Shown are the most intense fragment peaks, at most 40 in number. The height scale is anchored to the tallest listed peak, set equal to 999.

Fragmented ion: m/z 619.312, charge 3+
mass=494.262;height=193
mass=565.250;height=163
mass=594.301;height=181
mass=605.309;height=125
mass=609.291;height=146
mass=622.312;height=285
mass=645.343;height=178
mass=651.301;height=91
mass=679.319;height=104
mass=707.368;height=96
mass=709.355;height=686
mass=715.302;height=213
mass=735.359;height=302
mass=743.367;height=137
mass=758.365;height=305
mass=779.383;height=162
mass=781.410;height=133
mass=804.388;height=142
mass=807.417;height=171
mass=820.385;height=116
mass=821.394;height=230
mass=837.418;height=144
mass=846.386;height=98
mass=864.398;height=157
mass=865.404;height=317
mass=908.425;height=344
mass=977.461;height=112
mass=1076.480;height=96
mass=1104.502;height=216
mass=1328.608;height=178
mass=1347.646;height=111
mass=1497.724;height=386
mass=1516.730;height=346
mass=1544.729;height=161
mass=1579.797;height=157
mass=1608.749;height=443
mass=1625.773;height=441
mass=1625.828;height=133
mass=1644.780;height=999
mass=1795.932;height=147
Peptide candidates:
  VLQGLEIELQSQLSM(+15.99)K with an aluminium ion in place of three protons (+23.958 Da); the site is not settled: 40%
Annotated peaks: y4 (494.262), y5 (622.312), y6 (709.355), y7 (837.418), y13^2 (758.365), y7-NH3 (820.385), y11-NH3 (1328.608), y13-H2O (1497.724), y14-H2O (1625.773)

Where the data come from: Sample source (organism): Homo sapiens. Conditions of this sample: material: esophageal biopsy. Protease used: trypsin. Recorded on timsTOF Pro 2.